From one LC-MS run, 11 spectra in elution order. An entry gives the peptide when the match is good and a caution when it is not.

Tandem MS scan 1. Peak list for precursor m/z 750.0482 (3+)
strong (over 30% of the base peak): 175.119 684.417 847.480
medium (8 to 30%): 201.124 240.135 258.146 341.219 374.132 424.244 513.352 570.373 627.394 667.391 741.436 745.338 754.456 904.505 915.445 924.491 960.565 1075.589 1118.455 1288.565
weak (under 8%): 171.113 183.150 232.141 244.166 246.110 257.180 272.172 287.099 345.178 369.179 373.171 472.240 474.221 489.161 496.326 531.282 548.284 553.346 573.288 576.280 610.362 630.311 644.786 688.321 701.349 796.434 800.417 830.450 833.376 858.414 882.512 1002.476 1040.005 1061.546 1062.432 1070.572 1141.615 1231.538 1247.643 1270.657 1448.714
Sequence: AVSEK(cam)EVDSGNDIYGNPIKR [speculative, 35%]; else AVSEKE(cam)VDSGNDIYGNPIKR [speculative, 30%]; else AVSE(cam)KEVDSGNDIYGNPIKR [speculative, 10%]; else other [speculative, 25%]
Positional isomers that this scan does not fully resolve.
Neutral mass: 2247.123 Da
Interpreted peaks under the best match: 171.113 b2, 175.119 y1, 240.135 b3-H2O, 257.180 y4²⁺, 258.146 b3, 287.099 internal GND, 369.179 b4-H2O, 374.132 internal DSGN, 424.244 y7²⁺, 496.326 y4-NH3, 513.352 y4, 610.362 y5-NH3, 627.394 y5, 644.786 b12²⁺, 667.391 y6-NH3, 684.417 y6, 701.349 b6, 800.417 b7, 830.450 y7-NH3, 847.480 y7, 915.445 b8, 960.565 y8, 1002.476 b9, 1075.589 y9, 1288.565 b12, 1448.714 y13

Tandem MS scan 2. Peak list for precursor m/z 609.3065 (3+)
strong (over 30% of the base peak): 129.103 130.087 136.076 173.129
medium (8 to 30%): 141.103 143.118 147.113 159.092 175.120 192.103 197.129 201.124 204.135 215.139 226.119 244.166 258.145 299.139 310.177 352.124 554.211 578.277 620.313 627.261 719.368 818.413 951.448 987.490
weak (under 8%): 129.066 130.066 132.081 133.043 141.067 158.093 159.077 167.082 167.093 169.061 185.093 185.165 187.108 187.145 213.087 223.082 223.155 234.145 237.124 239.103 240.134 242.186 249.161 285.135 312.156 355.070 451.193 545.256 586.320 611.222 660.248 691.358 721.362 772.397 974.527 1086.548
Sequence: LTH(cam)YHEGLPTTWGTR [speculative, 15%]; else LTHYH(cam)EGLPTTWGTR [speculative, 15%]; else other [fair, 70%]
Positional isomers that this scan does not fully resolve.
Neutral mass: 1824.898 Da
Interpreted peaks under the best match: 136.076 imm Y, 158.093 y1-NH3, 159.092 imm W, 175.120 y1, 187.145 a2, 197.129 b2-H2O, 215.139 b2, 620.313 y5, 721.362 y6, 818.413 y7

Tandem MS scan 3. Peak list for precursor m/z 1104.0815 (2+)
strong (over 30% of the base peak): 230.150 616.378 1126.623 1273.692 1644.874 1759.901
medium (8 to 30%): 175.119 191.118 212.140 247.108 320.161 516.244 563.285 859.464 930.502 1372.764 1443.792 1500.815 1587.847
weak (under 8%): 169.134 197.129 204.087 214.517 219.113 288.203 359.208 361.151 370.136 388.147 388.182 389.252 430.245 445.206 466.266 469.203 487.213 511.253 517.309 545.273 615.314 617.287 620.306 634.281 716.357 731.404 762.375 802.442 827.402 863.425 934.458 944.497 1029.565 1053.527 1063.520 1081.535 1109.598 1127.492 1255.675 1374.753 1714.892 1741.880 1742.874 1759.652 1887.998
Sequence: AFTKN(deam)GSGAVFPVAGADVQTLR [firm, 99%]
Monoisotopic mass: 2206.1382 Da | Protein: Sulfhydryl oxidase 1 (QSOX1, O00391) | Neutral mass: 2206.148 Da
Interpreted peaks: 169.134 internal PV-CO, 175.119 y1, 191.118 a2, 197.129 internal PV, 212.140 internal TK-H2O, 219.113 b2, 230.150 internal TK, 288.203 y2, 320.161 b3, 388.182 internal KN(deam)GS, 389.252 y3, 430.245 b4-H2O, 511.253 internal PVAGAD, 517.309 y4, 545.273 b5-H2O, 563.285 b5, 616.378 y5, 620.306 b6, 731.404 y6, 802.442 y7, 859.464 y8, 930.502 y9, 934.458 b10, 944.497 y19²⁺, 1029.565 y10, 1063.520 b11-H2O, 1081.535 b11, 1109.598 y11-NH3, 1126.623 y11, 1255.675 y12-H2O, 1273.692 y12, 1372.764 y13, 1443.792 y14, 1500.815 y15, 1587.847 y16, 1644.874 y17, 1741.880 y18-H2O, 1742.874 y18-NH3, 1759.901 y18, 1887.998 y19

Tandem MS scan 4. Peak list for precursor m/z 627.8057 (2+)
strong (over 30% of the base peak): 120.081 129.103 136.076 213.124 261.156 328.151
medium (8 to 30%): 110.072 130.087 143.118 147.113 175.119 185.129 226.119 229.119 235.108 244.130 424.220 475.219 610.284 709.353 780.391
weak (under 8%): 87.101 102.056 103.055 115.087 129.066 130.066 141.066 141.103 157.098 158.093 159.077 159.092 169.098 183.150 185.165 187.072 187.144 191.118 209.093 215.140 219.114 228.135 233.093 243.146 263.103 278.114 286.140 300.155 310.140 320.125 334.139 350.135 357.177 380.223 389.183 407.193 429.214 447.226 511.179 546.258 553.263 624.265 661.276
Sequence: (fo)-ALDFAVGEYNK [good, 90%]
Monoisotopic mass: 1253.5928 Da | Protein: Cystatin-C (CST3, P01034) | Neutral mass: 1253.597 Da
Interpreted peaks: 102.056 imm E, 120.081 imm F, 129.103 y1-H2O, 130.087 y1-NH3, 136.076 imm Y, 147.113 y1, 157.098 internal VG, 159.077 internal GE-CO, 185.129 a2, 187.072 internal GE, 191.118 internal FA-CO, 213.124 b2, 219.114 internal FA, 228.135 internal AVG, 229.119 internal LD, 235.108 internal DF-CO, 243.146 y2-H2O, 244.130 y2-NH3, 261.156 y2, 263.103 internal DF, 278.114 internal YN, 286.140 internal VGE, 300.155 a3, 310.140 b3-H2O, 328.151 b3, 334.139 internal DFA, 350.135 internal GEY, 357.177 internal AVGE, 407.193 y3-NH3, 424.220 y3, 447.226 a4, 475.219 b4, 546.258 b5, 553.263 y4, 610.284 y5, 709.353 y6, 780.391 y7

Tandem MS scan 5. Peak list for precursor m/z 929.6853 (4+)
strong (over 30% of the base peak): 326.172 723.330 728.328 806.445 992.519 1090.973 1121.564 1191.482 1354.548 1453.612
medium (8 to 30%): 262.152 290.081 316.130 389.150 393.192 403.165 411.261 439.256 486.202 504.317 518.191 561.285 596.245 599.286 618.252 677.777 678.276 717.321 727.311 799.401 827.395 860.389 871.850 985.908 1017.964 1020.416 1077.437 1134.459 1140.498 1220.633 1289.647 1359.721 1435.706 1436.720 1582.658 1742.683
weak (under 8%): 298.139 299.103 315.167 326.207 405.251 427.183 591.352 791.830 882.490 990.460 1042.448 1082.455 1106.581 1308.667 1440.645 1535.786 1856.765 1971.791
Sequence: KLYVSSQWEVSQ(deam)VPLDLC(cam)EVYGGGC(cam)HGC(cam)LMSR [fair, 65%]; else KLYVSSQWEVSQVPLDLC(cam)EVYGGGC(cam)HGC(cam)LMSR with an M+1 precursor [speculative, 25%]
The 1 Da shift has two readings: isotope or deamidation.
Protein: Semaphorin-7A (SEMA7A, O75326) | Neutral mass: 3714.712 Da
Interpreted peaks under the best match: 262.152 y2, 290.081 internal C(cam)E, 316.130 internal WE, 326.172 internal Q(deam)VP, 389.150 internal DLC(cam), 393.192 y3, 403.165 internal LC(cam)E, 405.251 b3, 439.256 internal Q(deam)VPL, 504.317 b4, 518.191 internal DLC(cam)E, 561.285 b9²⁺, 591.352 b5, 596.245 y11²⁺, 599.286 internal PLDLC(cam), 677.777 y12²⁺, 678.276 y12²⁺ isotope, 723.330 y6, 727.311 y13²⁺, 728.328 internal PLDLC(cam)E, 791.830 y14²⁺, 806.445 b7, 860.389 y7, 871.850 y15²⁺, 985.908 y17²⁺, 992.519 b8, 1020.416 y8, 1042.448 y18²⁺, 1077.437 y9, 1082.455 y19-NH3²⁺, 1090.973 y19²⁺, 1121.564 b9, 1134.459 y10, 1140.498 y20²⁺, 1191.482 y11, 1220.633 b10, 1289.647 b11-H2O, 1354.548 y12, 1436.720 b12, 1453.612 y13, 1535.786 b13, 1582.658 y14, 1742.683 y15

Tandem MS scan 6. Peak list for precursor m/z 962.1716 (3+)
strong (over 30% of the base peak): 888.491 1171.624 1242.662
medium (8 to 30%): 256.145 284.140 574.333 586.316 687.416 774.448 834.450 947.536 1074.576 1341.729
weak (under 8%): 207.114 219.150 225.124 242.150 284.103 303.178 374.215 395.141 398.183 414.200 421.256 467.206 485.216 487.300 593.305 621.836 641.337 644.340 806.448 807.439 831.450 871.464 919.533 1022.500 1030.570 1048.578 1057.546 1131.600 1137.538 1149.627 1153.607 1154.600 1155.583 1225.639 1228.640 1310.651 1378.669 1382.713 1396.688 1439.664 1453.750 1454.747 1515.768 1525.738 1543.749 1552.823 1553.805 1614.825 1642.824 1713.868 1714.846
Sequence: LQDGLLH(cam)ITTC(cam)SFVAPWNSLSLAQR [tentative, 60%]; else LQD(cam)GLLHITTC(cam)SFVAPWNSLSLAQR [speculative, 15%]; else other [speculative, 25%]
Positional isomers that this scan does not fully resolve.
Neutral mass: 2883.493 Da
Interpreted peaks under the best match: 225.124 b2-NH3, 242.150 b2, 256.145 internal PW-CO, 284.140 internal PW, 303.178 y2, 374.215 y3, 395.141 internal C(cam)SF, 398.183 internal PWN, 414.200 b4, 421.256 internal LLH(cam), 485.216 internal PWNS, 487.300 y4, 574.333 y5, 586.316 y10²⁺, 621.836 y11²⁺, 687.416 y6, 774.448 y7, 834.450 b7, 871.464 y8-NH3, 888.491 y8, 919.533 a8, 947.536 b8, 1030.570 b9-H2O, 1048.578 b9, 1057.546 y9-NH3, 1074.576 y9, 1149.627 b10, 1153.607 y10-H2O, 1154.600 y10-NH3, 1171.624 y10, 1225.639 y11-NH3, 1242.662 y11, 1341.729 y12, 1378.669 b12-H2O, 1396.688 b12, 1515.768 a13, 1525.738 b13-H2O, 1543.749 b13, 1614.825 a14, 1642.824 b14, 1713.868 b15

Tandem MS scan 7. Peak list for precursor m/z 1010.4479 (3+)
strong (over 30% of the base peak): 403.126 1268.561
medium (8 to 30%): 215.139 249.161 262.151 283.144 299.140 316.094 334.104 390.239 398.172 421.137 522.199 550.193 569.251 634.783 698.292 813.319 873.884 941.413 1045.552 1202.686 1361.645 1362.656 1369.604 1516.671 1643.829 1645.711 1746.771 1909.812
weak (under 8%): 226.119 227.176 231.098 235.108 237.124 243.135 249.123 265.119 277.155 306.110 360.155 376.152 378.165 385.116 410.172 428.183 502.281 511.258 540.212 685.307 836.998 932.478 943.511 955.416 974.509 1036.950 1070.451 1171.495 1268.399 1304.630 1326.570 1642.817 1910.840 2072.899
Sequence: DW(diox)SFYLLYYTEFTPTEKDEYAC(cam)R [good, 90%]
Monoisotopic mass: 3028.3113 Da | Protein: Beta-2-microglobulin (B2M, P61769) | Neutral mass: 3028.322 Da
Interpreted peaks: 227.176 internal LL, 231.098 internal TE, 235.108 internal SF, 237.124 internal YT-CO, 249.123 internal FT, 249.161 internal YL-CO, 265.119 internal YT, 277.155 internal YL, 306.110 a2, 316.094 b2-H2O, 334.104 b2, 360.155 internal TEF-H2O, 378.165 internal TEF, 390.239 internal YLL, 398.172 internal SFY, 403.126 b3-H2O, 410.172 internal YYT-H2O, 421.137 b3, 428.183 internal YYT, 511.258 internal SFYL, 550.193 b4-H2O, 569.251 y4, 634.783 y10²⁺, 685.307 y11²⁺, 698.292 y5, 813.319 y6, 873.884 y14²⁺, 941.413 y7, 955.416 y15²⁺, 1036.950 y16²⁺, 1070.451 y8, 1171.495 y9, 1268.561 y10, 1369.604 y11, 1516.671 y12, 1645.711 y13, 1746.771 y14, 1909.812 y15, 2072.899 y16

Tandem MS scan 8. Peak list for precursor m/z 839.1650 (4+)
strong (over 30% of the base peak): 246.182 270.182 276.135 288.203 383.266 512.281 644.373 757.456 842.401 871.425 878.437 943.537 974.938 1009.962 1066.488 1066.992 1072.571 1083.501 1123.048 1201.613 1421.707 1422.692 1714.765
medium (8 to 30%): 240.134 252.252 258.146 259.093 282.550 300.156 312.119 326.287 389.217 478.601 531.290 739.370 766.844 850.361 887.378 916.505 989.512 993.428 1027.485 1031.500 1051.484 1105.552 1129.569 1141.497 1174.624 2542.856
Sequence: M(ox)VSDIAGAWQ(deam)RLEQAEKGYEEWLLNEIR with an M+2 precursor [speculative, 35%]; else M(ox)VSDIAGAWQRLEQ(deam)AEKGYEEWLLNEIR with an M+2 precursor [speculative, 30%]; else M(ox)VSDIAGAWQRLEQAEKGYEEWLLNEIR with an M+3 precursor [speculative, 25%]
The 1 Da shift has two readings: isotope or deamidation.
Protein: Alpha-actinin-2 (ACTN2, P35609) | Neutral mass: 3352.631 Da (M+2 peak)
Interpreted peaks under the best match: 288.203 y2, 300.156 internal DIA, 531.290 y4, 644.373 y5, 757.456 y6, 943.537 y7, 1072.571 y8, 1201.613 y9, 1421.707 y11

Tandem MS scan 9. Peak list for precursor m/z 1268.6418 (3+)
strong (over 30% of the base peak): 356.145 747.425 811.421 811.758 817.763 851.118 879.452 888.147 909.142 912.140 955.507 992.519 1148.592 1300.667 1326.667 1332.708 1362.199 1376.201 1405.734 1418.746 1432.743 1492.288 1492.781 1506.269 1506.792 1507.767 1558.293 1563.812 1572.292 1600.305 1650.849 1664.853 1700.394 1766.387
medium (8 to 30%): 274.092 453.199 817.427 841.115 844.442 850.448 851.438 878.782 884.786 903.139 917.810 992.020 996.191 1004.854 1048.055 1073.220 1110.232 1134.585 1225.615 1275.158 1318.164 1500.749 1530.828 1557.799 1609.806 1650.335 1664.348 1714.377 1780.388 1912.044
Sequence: MAPEEIIMDRPFLFVVRHNPTGTVLFMGQVMEP with an M+2 precursor [tentative, 55%]; else other [tentative, 45%]
Neutral mass: 3802.904 Da (M+2 peak)
Interpreted peaks: 1148.592 b19²⁺, 1318.164 b23-NH3²⁺, 1326.667 b23²⁺, 1376.201 b24²⁺, 1432.743 b25²⁺, 1500.749 y26-H2O²⁺, 1506.269 b26²⁺, 1600.305 b28²⁺, 1664.348 b29²⁺, 1664.853 b29²⁺ isotope

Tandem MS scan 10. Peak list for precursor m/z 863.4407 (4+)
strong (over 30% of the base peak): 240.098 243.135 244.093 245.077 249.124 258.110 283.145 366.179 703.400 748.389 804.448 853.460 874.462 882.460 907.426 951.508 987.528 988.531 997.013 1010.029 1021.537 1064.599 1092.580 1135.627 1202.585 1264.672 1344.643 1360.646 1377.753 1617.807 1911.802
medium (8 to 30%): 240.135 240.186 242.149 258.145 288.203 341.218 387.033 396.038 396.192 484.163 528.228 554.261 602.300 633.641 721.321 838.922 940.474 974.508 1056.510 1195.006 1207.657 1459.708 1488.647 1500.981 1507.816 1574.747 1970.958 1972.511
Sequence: TFFILHDINSDGVLDEQELEALFTK(cam)ELEK [speculative, 35%]; else TFFILHDINSDGVLDEQELEALFTKE(cam)LEK [speculative, 35%]; else other [speculative, 30%]
Positional isomers that this scan does not fully resolve.
Neutral mass: 3449.734 Da
Interpreted peaks under the best match: 249.124 b2, 258.145 y2-H2O, 366.179 internal LHD, 396.192 b3, 703.400 y5, 804.448 y6, 874.462 b7, 882.460 y14²⁺, 951.508 y7, 987.528 b8, 1064.599 y8, 1135.627 y9, 1264.672 y10, 1360.646 b12, 1377.753 y11, 1459.708 b13, 1617.807 y13-NH3

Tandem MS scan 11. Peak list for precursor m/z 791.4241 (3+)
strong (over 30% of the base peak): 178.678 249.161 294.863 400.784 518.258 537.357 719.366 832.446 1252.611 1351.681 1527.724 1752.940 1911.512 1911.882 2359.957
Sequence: YILDFIAALVSAFDIGEEKTR with an M+1 precursor [tentative, 60%]; else other [tentative, 40%]
Neutral mass: 2371.250 Da (M+1 peak)
Interpreted peaks: 249.161 a2, 719.366 y6, 832.446 y7, 1252.611 y11, 1351.681 y12

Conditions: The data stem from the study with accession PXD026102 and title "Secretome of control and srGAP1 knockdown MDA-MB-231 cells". Taxonomy: Homo sapiens. The proteins underwent trypsin digestion. Spectrometer: Q Exactive HF.